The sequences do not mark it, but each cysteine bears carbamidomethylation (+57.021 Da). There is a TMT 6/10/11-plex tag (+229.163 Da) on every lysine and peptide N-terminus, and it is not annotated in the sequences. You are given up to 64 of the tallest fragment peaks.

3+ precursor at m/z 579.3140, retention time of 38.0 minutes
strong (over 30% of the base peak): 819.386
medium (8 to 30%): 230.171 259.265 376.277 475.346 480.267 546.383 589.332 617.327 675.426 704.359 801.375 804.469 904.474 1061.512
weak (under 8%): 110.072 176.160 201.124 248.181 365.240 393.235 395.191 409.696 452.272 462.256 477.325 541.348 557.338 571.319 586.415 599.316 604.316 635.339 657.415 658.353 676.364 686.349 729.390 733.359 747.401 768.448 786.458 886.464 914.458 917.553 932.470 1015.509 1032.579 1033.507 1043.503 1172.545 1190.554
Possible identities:
1. YSHSDIEEAVK [very strong, 99%]
Modified residues: only the fixed ones
Mass error: +0.4 ppm
Matched intensity: 85%
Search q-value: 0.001
Source protein: Spore coat protein G (cotG, P39801)
Termini: one end was not made by the enzyme
Residues the ladder does not order: none
Annotation:
819.386  b5
801.375  b5-H2O
376.277  y1
589.332  a3
617.327  b3
546.383  y3
475.346  y2
675.426  y4
904.474  a6
704.359  b4
480.267  b2
804.469  y5
1061.512  b7
230.171  tag ion
932.470  b6
110.072  imm(H)
676.364  a4
686.349  b4-H2O
1190.554  b8
786.458  y5-H2O
393.235  b1
657.415  y4-H2O
599.316  b3-H2O
917.553  y6
1043.503  b7-H2O
462.256  b2-H2O
452.272  a2
914.458  b6-H2O
1172.545  b8-H2O
365.240  a1
1032.579  y7

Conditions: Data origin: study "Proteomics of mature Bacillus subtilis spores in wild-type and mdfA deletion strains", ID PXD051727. Taxonomy: Bacillus subtilis PY79. The study asks how metabolic differentiation during sporulation, which depends on the mdfA (yjbA) gene, affects the proteome of mature Bacillus subtilis spores. Wild-type and mdfA deletion spores were labelled with two TMT10plex tags (129C and 130N), combined, and split into eight high-pH reversed-phase fractions. Sample details: strain: PY79; material: mature spores; extract: high pH reversed-phase peptide fraction; fraction: 1. The enzyme used for digestion was trypsin. Acquisition was done on Orbitrap Fusion.